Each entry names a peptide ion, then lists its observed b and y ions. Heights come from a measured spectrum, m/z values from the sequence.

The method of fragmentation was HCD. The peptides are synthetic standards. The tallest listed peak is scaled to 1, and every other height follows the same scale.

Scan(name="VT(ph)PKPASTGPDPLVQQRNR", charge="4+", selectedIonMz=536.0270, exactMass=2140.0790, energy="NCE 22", peakList=[(611.836,1.00,"y10²⁺"),(505.796,0.69,"y8²⁺"),(408.227,0.53,"y10³⁺"),(621.006,0.53,"y17³⁺"),(640.347,0.52,"y11²⁺"),(427.234,0.43,"y11³⁺"),(281.090,0.22,"b2"),(460.218,0.22,"b9²⁺"),(818.432,0.16,"y15²⁺"),(460.916,0.14,"y12³⁺"),(690.871,0.13,"y12²⁺"),(919.428,0.13,"b9"),(563.310,0.12,"y9²⁺"),(681.344,0.12,"y18³⁺"),(566.258,0.10,"b11²⁺"),(431.707,0.09,"b8²⁺"),(862.407,0.08,"b8"),(545.957,0.06,"y15³⁺"),(761.359,0.06,"b7"),(337.533,0.04,"y8³⁺"),(381.183,0.04,"b7²⁺"),(337.667,0.02,"b6²⁺")])

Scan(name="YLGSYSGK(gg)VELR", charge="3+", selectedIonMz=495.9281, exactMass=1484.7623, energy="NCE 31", peakList=[(902.505,1.00,"y7"),(815.473,0.72,"y6"),(516.314,0.65,"y4"),(605.315,0.46,"y10²⁺"),(417.246,0.43,"y3"),(288.203,0.38,"y2"),(533.288,0.34,"y8²⁺"),(451.756,0.31,"y7²⁺"),(277.155,0.26,"b2"),(576.804,0.22,"y9²⁺"),(175.119,0.21,"y1"),(758.452,0.19,"y5"),(661.857,0.16,"y11²⁺"),(1065.569,0.13,"y8"),(379.730,0.09,"y5²⁺"),(408.240,0.05,"y6²⁺"),(334.176,0.04,"b3"),(421.208,0.03,"b4"),(258.661,0.02,"y4²⁺"),(1152.601,0.02,"y9")])

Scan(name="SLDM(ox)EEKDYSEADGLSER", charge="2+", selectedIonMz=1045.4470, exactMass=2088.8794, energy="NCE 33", peakList=[(561.299,1.00,"y5"),(1241.528,0.62,"y11"),(1126.501,0.57,"y10"),(963.438,0.53,"y9"),(1369.623,0.32,"y12"),(747.363,0.30,"y7"),(887.875,0.26,"y15²⁺"),(316.150,0.25,"b3"),(945.389,0.23,"y16²⁺"),(175.119,0.21,"y1"),(876.406,0.21,"y8"),(391.194,0.19,"y3"),(676.326,0.19,"y6"),(1498.666,0.11,"y13"),(201.123,0.09,"b2"),(592.228,0.09,"b5"),(685.315,0.09,"y12²⁺"),(721.271,0.09,"b6"),(749.836,0.09,"y13²⁺"),(463.186,0.08,"b4"),(814.358,0.06,"y14²⁺"),(1529.595,0.06,"b13"),(304.162,0.02,"y2"),(504.278,0.02,"y4"),(1214.488,0.02,"b10"),(1627.708,0.02,"y14")])

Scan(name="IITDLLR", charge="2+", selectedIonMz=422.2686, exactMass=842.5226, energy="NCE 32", peakList=[(617.362,1.00,"y5"),(401.287,0.26,"y3"),(730.446,0.23,"y6"),(175.119,0.10,"y1"),(516.314,0.09,"y4"),(227.175,0.08,"b2"),(288.203,0.02,"y2"),(443.250,0.02,"b4")])

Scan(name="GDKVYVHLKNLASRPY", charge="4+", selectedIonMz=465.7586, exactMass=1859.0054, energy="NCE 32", peakList=[(522.267,1.00,"y4"),(593.304,0.42,"y5"),(400.219,0.30,"b4"),(279.134,0.18,"y2"),(599.838,0.09,"y10²⁺"),(423.243,0.08,"b11³⁺"),(563.282,0.08,"b5"),(577.819,0.08,"b10²⁺"),(706.388,0.07,"y6"),(435.235,0.06,"y3"),(173.056,0.05,"b2"),(182.081,0.05,"y1"),(301.151,0.05,"b3"),(520.798,0.05,"b9²⁺"),(662.351,0.05,"b6"),(820.431,0.05,"y7"),(456.751,0.04,"b8²⁺"),(531.309,0.04,"y9²⁺"),(385.549,0.03,"b10³⁺"),(446.922,0.03,"b12³⁺"),(474.767,0.03,"y8²⁺"),(520.628,0.03,"y13³⁺"),(634.362,0.03,"b11²⁺"),(649.372,0.03,"y11²⁺"),(730.904,0.03,"y12²⁺"),(297.156,0.02,"y5²⁺"),(353.698,0.02,"y6²⁺"),(433.251,0.02,"y11³⁺"),(799.410,0.02,"b7"),(948.526,0.02,"y8"),(527.967,0.01,"b14³⁺"),(560.318,0.01,"b15³⁺"),(780.438,0.01,"y13²⁺"),(912.494,0.01,"b8")])

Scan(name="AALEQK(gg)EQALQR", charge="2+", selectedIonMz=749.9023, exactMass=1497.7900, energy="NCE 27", peakList=[(744.400,1.00,"y6"),(986.538,0.83,"y7"),(678.865,0.70,"y10²⁺"),(1114.596,0.64,"y8"),(487.299,0.49,"y4"),(615.357,0.48,"y5"),(1243.639,0.43,"y9"),(416.262,0.41,"y3"),(303.178,0.37,"y2"),(256.166,0.32,"b3"),(622.323,0.31,"y9²⁺"),(175.119,0.28,"y1"),(557.802,0.24,"y8²⁺"),(755.405,0.20,"b6"),(385.208,0.19,"b4"),(714.384,0.15,"y11²⁺"),(884.447,0.13,"b7"),(513.267,0.12,"b5"),(1012.506,0.12,"b8"),(1083.543,0.11,"b9"),(1196.627,0.11,"b10"),(143.081,0.10,"b2"),(1324.686,0.08,"b11"),(1356.723,0.06,"y10"),(493.773,0.05,"y7²⁺")])

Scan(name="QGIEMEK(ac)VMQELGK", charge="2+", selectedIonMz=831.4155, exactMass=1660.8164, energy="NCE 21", peakList=[(705.360,1.00,"y6"),(1103.577,0.80,"y9"),(1363.660,0.77,"y11"),(204.134,0.74,"y2"),(1234.617,0.63,"y10"),(804.428,0.60,"y7"),(974.534,0.58,"y8"),(299.171,0.50,"b3"),(574.320,0.48,"y5"),(446.261,0.34,"y4"),(317.218,0.32,"y3"),(617.812,0.26,"y10²⁺"),(688.297,0.25,"b6"),(957.471,0.24,"b8"),(428.214,0.22,"b4"),(1345.613,0.18,"b11"),(1088.511,0.17,"b9"),(1458.697,0.17,"b12"),(147.113,0.15,"y1"),(559.254,0.15,"b5"),(858.403,0.14,"b7"),(738.875,0.13,"y12²⁺"),(186.087,0.12,"b2"),(682.333,0.12,"y11²⁺"),(1476.744,0.12,"y12"),(1515.718,0.06,"b13"),(1533.765,0.06,"y13"),(673.310,0.05,"b11²⁺"),(767.386,0.04,"y13²⁺")])

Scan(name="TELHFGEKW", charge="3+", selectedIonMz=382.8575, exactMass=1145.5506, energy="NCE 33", peakList=[(402.195,1.00,"y6²⁺"),(205.097,0.88,"y1"),(666.325,0.85,"y5"),(333.192,0.58,"y2"),(519.256,0.49,"y4"),(462.235,0.36,"y3"),(231.098,0.30,"b2"),(803.383,0.25,"y6"),(458.737,0.17,"y7²⁺"),(523.259,0.10,"y8²⁺"),(685.330,0.08,"b6"),(241.124,0.03,"b4²⁺")])

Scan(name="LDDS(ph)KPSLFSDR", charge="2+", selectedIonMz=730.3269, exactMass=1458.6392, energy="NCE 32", peakList=[(821.415,1.00,"y7"),(229.118,0.15,"b2"),(175.119,0.11,"y1"),(524.246,0.09,"y4"),(724.362,0.06,"y6"),(377.178,0.05,"y3"),(344.145,0.03,"b3"),(475.259,0.03,"y8²⁺"),(558.758,0.03,"y9²⁺"),(637.330,0.03,"y5"),(949.510,0.03,"y8"),(290.146,0.02,"y2"),(411.211,0.02,"y7²⁺"),(639.239,0.02,"b5"),(616.271,0.01,"y10²⁺"),(673.785,0.01,"y11²⁺")])

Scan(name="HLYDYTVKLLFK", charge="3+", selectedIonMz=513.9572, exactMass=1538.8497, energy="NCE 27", peakList=[(529.241,1.00,"b4"),(506.315,0.89,"y8²⁺"),(251.150,0.86,"b2"),(645.361,0.84,"y10²⁺"),(648.444,0.76,"y5"),(147.113,0.61,"y1"),(692.304,0.59,"b5"),(520.349,0.56,"y4"),(701.903,0.55,"y11²⁺"),(747.513,0.55,"y6"),(567.303,0.48,"b9²⁺"),(294.181,0.42,"y2"),(892.420,0.38,"b7"),(793.352,0.37,"b6"),(623.845,0.30,"b10²⁺"),(848.560,0.25,"y7"),(407.265,0.18,"y3"),(424.784,0.14,"y7²⁺"),(563.829,0.14,"y9²⁺"),(1126.651,0.14,"y9"),(324.726,0.13,"y5²⁺"),(374.260,0.13,"y6²⁺"),(414.214,0.09,"b3"),(397.179,0.07,"b6²⁺"),(697.379,0.06,"b11²⁺")])

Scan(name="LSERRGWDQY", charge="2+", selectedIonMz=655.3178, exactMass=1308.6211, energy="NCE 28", peakList=[(500.752,1.00,"b8²⁺"),(490.738,0.22,"y7²⁺"),(564.781,0.06,"b9²⁺"),(310.140,0.02,"y2"),(443.238,0.02,"b7²⁺"),(182.081,0.01,"y1"),(486.267,0.01,"b4"),(642.368,0.01,"b5"),(1000.496,0.01,"b8")])

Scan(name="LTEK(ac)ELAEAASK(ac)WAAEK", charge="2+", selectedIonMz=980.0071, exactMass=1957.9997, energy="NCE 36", peakList=[(604.309,1.00,"y5"),(418.230,0.94,"y4"),(1203.600,0.77,"y11"),(1003.521,0.63,"y9"),(1132.563,0.59,"y10"),(861.446,0.54,"y7"),(932.484,0.51,"y8"),(347.193,0.49,"y3"),(1316.684,0.33,"y12"),(774.414,0.32,"y6"),(643.330,0.29,"b5"),(514.287,0.28,"b4"),(215.139,0.25,"b2"),(276.155,0.25,"y2"),(1445.727,0.24,"y13"),(147.113,0.23,"y1"),(344.182,0.07,"b3"),(756.414,0.05,"b6"),(1185.600,0.05,"b11")])